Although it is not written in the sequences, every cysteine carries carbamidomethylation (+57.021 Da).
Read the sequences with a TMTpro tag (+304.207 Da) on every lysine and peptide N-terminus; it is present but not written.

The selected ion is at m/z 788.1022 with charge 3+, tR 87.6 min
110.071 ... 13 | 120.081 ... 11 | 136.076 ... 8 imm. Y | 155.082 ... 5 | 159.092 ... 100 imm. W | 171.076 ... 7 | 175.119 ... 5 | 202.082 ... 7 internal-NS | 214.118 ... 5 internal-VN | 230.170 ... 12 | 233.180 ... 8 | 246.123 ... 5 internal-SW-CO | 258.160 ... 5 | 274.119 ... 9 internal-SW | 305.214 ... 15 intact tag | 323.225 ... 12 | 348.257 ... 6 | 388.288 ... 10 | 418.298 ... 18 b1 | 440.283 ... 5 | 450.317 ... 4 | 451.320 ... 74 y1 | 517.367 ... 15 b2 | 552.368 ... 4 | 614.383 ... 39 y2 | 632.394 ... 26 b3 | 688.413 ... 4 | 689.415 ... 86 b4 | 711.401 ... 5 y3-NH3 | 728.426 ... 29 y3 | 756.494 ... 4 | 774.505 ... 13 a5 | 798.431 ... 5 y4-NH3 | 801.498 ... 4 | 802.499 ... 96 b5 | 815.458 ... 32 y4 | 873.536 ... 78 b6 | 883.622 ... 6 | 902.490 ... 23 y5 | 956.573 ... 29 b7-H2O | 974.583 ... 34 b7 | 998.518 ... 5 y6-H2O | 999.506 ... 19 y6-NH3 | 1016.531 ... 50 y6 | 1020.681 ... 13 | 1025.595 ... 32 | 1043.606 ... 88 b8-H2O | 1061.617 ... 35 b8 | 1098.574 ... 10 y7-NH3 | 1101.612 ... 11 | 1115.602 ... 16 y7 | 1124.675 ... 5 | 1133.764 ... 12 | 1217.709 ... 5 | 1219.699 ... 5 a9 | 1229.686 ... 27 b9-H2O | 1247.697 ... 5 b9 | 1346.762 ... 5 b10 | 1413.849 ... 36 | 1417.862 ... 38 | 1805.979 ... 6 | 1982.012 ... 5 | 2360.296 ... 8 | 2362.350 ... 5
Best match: LVDGLATSWVNSSNYK
How sure: high, 99%
Mods: only the fixed ones
Formula: C94[13C]14H170N22[15N]4O32
Monoisotopic mass: 2361.2826 Da
Mass error: +0.9 ppm
Intensity explained: 77%
Backbone bonds with an ion: 15 of 15
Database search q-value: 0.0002
Source protein: Cytoplasmic linker associated protein 1 (Clasp1, F1LNQ9)
Taxon: Rattus norvegicus
Residues whose order the peaks leave open: none

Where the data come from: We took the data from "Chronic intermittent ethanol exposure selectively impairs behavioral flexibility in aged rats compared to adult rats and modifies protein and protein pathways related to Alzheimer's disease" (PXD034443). The origin of the sample is Rattus norvegicus. Recorded for this sample: material: hippocampus; time: aged (70 weeks old at start); tmt mix: ethanol gavage and water gavage rats; fraction: 16. Peptides were generated by digestion with trypsin. Acquisition was done on Q Exactive HF.